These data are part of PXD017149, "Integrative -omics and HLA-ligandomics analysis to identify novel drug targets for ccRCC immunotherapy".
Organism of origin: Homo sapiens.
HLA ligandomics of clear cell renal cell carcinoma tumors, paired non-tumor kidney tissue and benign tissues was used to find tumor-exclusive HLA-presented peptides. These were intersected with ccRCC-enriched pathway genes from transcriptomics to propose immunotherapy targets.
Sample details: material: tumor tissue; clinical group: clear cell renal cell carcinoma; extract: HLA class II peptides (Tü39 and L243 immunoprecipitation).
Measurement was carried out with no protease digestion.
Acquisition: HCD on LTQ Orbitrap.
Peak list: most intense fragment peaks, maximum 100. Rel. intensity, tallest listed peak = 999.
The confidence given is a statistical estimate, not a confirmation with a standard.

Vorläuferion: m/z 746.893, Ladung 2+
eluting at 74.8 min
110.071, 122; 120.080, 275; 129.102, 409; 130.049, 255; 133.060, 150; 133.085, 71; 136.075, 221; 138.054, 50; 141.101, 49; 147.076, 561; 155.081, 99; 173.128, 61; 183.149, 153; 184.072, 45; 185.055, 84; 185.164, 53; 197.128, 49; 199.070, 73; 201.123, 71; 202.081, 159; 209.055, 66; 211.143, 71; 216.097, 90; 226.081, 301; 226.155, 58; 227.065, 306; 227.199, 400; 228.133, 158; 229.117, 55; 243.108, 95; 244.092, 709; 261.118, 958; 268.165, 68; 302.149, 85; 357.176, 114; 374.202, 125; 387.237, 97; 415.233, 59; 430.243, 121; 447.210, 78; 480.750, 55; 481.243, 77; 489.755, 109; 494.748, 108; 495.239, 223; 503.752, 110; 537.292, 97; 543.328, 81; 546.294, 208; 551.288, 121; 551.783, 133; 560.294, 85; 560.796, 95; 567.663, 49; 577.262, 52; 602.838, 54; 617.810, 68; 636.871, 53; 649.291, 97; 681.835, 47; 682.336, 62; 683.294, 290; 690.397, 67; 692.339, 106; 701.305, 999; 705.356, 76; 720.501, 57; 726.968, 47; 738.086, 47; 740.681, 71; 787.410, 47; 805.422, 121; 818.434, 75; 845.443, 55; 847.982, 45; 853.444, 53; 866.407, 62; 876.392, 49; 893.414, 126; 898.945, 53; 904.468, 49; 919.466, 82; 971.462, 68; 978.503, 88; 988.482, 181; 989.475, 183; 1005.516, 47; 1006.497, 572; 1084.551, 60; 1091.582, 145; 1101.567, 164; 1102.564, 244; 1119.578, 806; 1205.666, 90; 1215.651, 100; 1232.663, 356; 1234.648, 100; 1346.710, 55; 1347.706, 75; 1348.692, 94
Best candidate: IPGFKFDNSLINQ (0.99)
Mods: none
Chemical formula: C69H105N17O20
Intensity explained: 58%
Backbone bonds with an ion: 11 of 12
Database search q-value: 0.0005
Taxon: Homo sapiens
Observed mass: 1491.771 Da
Labelled peaks: [(147.076, "y1"), (261.118, "y2"), (374.202, "y3"), (211.143, "b2"), (268.165, "b3"), (415.233, "b4"), (543.328, "b5"), (690.397, "b6"), (805.422, "b7"), (919.466, "b8"), (1006.497, "b9"), (503.752, "b9^2"), (1119.578, "b10"), (560.294, "b10^2"), (1232.663, "b11"), (1346.710, "b12"), (130.049, "y1-NH3"), (243.108, "y2-H2O"), (244.092, "y2-NH3"), (357.176, "y3-NH3"), (681.835, "y12-NH3^2"), (787.410, "b7-H2O"), (988.482, "b9-H2O"), (989.475, "b9-NH3"), (494.748, "b9-H2O^2"), (495.239, "b9-NH3^2"), (1101.567, "b10-H2O"), (1102.564, "b10-NH3"), (551.288, "b10-H2O^2"), (551.783, "b10-NH3^2"), (183.149, "a2"), (387.237, "a4"), (978.503, "a9"), (1091.582, "a10"), (155.081, "int PG"), (173.128, "int SL-CO"), (184.072, "int NS-H2O"), (201.123, "int SL"), (202.081, "int NS"), (228.133, "int IN"), (302.149, "int PGF"), (430.243, "int PGFK"), (692.339, "int PGFKFD"), (120.080, "F immonium"), (560.796, "b10^2 13C"), (682.336, "y12-NH3^2 13C"), (1347.706, "b12 13C")]